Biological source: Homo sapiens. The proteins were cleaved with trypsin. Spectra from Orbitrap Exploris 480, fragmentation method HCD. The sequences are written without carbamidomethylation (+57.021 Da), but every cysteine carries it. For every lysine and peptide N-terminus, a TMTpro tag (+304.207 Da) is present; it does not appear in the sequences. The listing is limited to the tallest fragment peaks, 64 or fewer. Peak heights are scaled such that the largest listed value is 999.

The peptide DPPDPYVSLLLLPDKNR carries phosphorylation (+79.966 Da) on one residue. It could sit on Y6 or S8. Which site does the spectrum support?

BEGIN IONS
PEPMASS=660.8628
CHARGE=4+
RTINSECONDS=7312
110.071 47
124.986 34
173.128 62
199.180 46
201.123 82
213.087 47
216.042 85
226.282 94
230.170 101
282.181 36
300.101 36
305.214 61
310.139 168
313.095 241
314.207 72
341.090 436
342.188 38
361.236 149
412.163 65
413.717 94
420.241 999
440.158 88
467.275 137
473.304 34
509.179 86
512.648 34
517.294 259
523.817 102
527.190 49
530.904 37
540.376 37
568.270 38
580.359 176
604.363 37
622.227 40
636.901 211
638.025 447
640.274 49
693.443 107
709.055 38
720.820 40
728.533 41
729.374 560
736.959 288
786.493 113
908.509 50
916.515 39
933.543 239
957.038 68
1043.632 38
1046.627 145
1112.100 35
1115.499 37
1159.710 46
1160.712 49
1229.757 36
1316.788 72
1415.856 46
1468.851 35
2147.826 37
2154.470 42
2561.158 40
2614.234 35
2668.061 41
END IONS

site: Y6 | peptide: DPPDPY(+79.97)VSLLLLPDKNR. The ion evidence from y10²⁺ at 736.959 and y11²⁺ at 786.493 matches a modified Y6 and not a modification on S8.

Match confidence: 0.99
Assignments:
- int SL-CO, 173.13
- int SL, 201.12
- int PD, 213.09
- imm(Y(ph)), 216.04
- whole tag, 305.21
- int PPD, 310.14
- int PY(+79.97)-CO, 313.10
- int SLL, 314.21
- int PY(+79.97), 341.09
- y3²⁺, 361.24
- b1, 420.24
- int PY(+79.97)V, 440.16
- y5²⁺, 467.28
- b2, 517.29
- y6²⁺, 523.82
- int PY(+79.97)VS, 527.19
- y7²⁺, 580.36
- y8²⁺, 636.90
- y13³⁺, 638.03
- int PY(+79.97)VSL, 640.27
- y9²⁺, 693.44
- b4, 729.37
- y10²⁺, 736.96
- y11²⁺, 786.49
- y5-NH3, 916.52
- y5, 933.54
- y6, 1046.63
- y7, 1159.71
- y7 13C, 1160.71